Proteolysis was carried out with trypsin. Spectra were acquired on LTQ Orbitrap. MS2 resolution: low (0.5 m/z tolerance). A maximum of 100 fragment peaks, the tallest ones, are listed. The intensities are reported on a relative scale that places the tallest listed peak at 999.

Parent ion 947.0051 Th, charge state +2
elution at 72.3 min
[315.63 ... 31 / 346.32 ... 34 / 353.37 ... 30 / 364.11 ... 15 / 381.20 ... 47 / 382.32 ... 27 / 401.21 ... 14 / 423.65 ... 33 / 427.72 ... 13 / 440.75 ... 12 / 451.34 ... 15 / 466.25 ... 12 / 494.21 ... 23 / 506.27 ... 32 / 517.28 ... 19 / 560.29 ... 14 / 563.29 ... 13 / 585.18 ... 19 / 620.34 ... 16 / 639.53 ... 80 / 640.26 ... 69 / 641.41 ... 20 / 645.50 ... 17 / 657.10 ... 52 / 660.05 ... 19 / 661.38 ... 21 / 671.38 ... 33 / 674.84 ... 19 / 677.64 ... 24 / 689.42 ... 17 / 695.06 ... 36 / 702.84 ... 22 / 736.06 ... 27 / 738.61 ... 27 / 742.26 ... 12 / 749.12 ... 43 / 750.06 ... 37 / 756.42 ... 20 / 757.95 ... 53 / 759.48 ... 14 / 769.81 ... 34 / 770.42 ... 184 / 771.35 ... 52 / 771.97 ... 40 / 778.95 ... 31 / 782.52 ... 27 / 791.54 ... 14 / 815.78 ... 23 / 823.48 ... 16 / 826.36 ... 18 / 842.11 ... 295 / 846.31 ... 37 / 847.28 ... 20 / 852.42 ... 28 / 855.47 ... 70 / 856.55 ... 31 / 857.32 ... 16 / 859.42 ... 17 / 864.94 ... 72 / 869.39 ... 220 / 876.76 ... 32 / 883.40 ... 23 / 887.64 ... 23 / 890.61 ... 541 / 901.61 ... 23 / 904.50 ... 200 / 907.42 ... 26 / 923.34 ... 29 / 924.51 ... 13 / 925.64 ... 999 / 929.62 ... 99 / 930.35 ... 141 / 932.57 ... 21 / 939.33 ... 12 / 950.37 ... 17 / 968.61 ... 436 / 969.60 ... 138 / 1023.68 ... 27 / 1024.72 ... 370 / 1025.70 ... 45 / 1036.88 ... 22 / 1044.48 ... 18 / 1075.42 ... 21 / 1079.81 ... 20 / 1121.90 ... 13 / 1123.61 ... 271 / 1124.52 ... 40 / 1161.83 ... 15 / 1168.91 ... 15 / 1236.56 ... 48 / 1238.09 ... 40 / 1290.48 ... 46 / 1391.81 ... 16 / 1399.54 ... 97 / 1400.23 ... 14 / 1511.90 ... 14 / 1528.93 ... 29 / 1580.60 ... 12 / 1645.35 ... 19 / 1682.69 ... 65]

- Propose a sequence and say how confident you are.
  LPPGEYIVVPSTFEPNK(+6) [confident]

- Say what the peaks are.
  494.21 (b5); 640.26 (y5); 641.41 (y5 iso1); 657.10 (b6); 770.42 (b7); 771.35 (b7 iso1); 842.11 (y15 2+); 869.39 (b8); 890.61 (y16 2+); 907.42 (y8-H2O); 925.64 (y8); 968.61 (b9); 969.60 (b9 iso1); 1024.72 (y9); 1025.70 (y9 iso1); 1123.61 (y10); 1399.54 (y12); 1528.93 (y13); 1682.69 (y15)

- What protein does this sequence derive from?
  Calpain-1 catalytic subunit (Capn1, O35350), residues 488 to 504.

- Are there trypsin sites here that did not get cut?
  Missed sites: 0.

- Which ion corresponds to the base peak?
  The ion observed at m/z 925.64 is y8. It represents the last 8 residues (PSTFEPNK), charge 1+.